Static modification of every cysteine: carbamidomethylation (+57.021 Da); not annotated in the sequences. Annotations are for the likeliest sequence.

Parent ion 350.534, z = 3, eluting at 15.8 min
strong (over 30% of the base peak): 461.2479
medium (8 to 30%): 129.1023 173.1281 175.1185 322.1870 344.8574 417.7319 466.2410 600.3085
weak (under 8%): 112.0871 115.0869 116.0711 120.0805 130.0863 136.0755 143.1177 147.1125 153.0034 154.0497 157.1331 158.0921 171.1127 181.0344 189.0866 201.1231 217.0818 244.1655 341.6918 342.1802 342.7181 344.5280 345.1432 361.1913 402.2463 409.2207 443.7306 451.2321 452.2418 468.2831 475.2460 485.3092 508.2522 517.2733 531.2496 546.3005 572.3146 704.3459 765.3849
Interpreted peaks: 461.2479 is y8^2, 344.8574 is prec-17^3, 322.1870 is y2, 417.7319 is y7^2, 173.1281 is int. SL-28, 175.1185 is y1, 704.3459 is y6-17, 361.1913 is y6^2, 452.2418 is y8-18^2, 143.1177 is int. LG-28, 508.2522 is y4, 201.1231 is int. SL, 171.1127 is int. LG, 120.0805 is imm. F, 158.0921 is y1-17, 112.0871 is imm. R-17, 451.2321 is y3, 344.5280 is prec-18^3, 409.2207 is y7-17^2
Best candidate: KSLGRGEFR [secure]
Chemical formula: C45H76N16O13
Theoretical neutral mass: 1048.5778 Da
Backbone bonds with an ion: 7 of 8
From protein: Unconventional myosin-Ic (MYO1C, O00159)

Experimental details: The sample was taken from Homo sapiens. The study maps the p130Cas interactome in human umbilical vein endothelial cells and how it changes over time after VEGF stimulation. Cells overexpressing wild-type p130Cas or a non-phosphorylatable 15F mutant were stimulated with VEGF for 0, 10, 30 or 60 min, and p130Cas immunoprecipitates were analysed by label-free LC-MS/MS. Isotype-matched IgG control immunoprecipitates served as background controls, with three biological replicates each in technical duplicate. Sample details: strain: HUVEC; material: endothelial cell lysate immunoprecipitate; genotype: p130Cas 15F mutant overexpression; treatment: VEGF; time: 30 min; extract: p130Cas IP; method: nanoLC-MS/MS Q Exactive, label-free DDA. The enzyme used for digestion was trypsin. The method of fragmentation was HCD.